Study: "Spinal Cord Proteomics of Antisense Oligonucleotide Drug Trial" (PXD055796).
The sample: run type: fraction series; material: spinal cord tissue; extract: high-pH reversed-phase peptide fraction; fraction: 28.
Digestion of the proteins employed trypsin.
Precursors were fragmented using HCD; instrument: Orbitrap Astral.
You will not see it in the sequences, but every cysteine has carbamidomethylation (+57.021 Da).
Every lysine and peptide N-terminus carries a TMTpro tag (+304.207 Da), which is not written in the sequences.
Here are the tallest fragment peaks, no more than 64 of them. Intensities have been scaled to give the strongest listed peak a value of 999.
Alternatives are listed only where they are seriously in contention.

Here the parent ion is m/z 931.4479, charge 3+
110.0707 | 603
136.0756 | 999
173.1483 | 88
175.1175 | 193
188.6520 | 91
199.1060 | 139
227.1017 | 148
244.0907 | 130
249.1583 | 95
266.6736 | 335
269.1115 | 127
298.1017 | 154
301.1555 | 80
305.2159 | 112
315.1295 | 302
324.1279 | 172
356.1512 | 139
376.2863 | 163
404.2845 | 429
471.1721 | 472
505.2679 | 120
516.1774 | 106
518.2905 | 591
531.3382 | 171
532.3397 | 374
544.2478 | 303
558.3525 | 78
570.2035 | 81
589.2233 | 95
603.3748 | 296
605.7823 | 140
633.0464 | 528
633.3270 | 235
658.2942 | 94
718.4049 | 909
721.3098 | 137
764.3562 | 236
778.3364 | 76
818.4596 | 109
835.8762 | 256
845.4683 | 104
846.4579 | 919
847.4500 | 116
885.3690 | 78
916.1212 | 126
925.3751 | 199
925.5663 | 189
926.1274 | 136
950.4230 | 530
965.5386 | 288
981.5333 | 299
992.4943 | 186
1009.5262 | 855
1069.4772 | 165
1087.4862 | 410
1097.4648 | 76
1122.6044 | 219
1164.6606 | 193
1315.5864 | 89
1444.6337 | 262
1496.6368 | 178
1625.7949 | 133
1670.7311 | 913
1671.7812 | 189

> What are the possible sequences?
* VQADQYIPEEDIHGEMDTIER, 99%

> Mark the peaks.
y(1)+ (175.12), y(4)+ (518.29), y(5)+ (633.33), y(6)+ (764.36), y(8)+ (950.42), y(9)+ (1087.49), y(9)++ (544.25), y(11)+ (1315.59), y(11)++ (658.29), y(12)+ (1444.63), y(14)+ (1670.73), y(14)++ (835.88), b(1)+ (404.28), b(2)+ (532.34), b(3)+ (603.37), b(4)+ (718.40), b(5)+ (846.46), b(6)+ (1009.53), b(7)+ (1122.60), y(9)-H2O+ (1069.48), y(13)-H2O++ (778.34), b(6)-NH3+ (992.49), a(1)+ (376.29), a(6)+ (981.53), int(PE-CO) (199.11), int(PE) (227.10), int(DQ) (244.09), int(QAD) (315.13), int(HGE) (324.13), int(PEED) (471.17), int(PEEDIH) (721.31), immonium H (110.07), immonium Y (136.08), intact tag (305.22)

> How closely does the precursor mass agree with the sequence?
Calculation gives m/z 931.4505, hence an error of -2.7 ppm.

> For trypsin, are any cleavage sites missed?
No missed cleavages.

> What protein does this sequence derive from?
MICAL-like protein 1 (MICALL1, Q8N3F8), residues 673 to 693.

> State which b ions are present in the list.
b1, b2, b3, b4, b5, b6 and b7.